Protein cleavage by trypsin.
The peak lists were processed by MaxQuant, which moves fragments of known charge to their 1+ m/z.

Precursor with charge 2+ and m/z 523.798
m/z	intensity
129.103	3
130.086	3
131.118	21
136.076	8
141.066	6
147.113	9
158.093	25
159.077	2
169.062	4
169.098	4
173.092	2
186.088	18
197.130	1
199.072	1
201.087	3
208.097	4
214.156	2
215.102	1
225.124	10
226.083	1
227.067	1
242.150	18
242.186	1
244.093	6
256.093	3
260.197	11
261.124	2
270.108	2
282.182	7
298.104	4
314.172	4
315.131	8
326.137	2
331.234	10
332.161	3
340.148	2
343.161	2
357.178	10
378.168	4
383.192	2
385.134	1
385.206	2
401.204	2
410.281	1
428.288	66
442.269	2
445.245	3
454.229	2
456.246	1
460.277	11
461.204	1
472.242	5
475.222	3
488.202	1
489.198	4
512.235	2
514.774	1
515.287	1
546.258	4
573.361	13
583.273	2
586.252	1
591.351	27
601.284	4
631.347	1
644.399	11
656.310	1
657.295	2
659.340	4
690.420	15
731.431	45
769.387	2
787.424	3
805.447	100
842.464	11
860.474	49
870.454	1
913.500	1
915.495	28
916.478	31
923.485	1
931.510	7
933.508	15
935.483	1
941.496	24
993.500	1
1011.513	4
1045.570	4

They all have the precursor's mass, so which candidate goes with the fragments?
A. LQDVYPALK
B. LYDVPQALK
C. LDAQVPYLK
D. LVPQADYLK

The peptide is LQDVYPALK (A).

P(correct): 0.99
Interpreted peaks: 129.103 = y1-H2O, 130.086 = y1-NH3, 136.076 = immonium Y, 147.113 = y1, 169.098 = PA internal, 214.156 = a2, 215.102 = DV internal, 225.124 = b2-NH3, 242.150 = b2, 242.186 = y2-H2O, 244.093 = QD internal, 260.197 = y2, 261.124 = YP internal, 282.182 = PAL internal, 331.234 = y3, 332.161 = YPA internal, 340.148 = b3-NH3, 343.161 = QDV internal, 357.178 = b3, 378.168 = DVY internal, 428.288 = y4, 445.245 = YPAL internal, 456.246 = b4, 475.222 = DVYP internal, 515.287 = precursor-NH3++, 591.351 = y5, 690.420 = y6, 769.387 = b7-H2O, 805.447 = y7, 915.495 = y8-H2O, 916.478 = y8-NH3, 933.508 = y8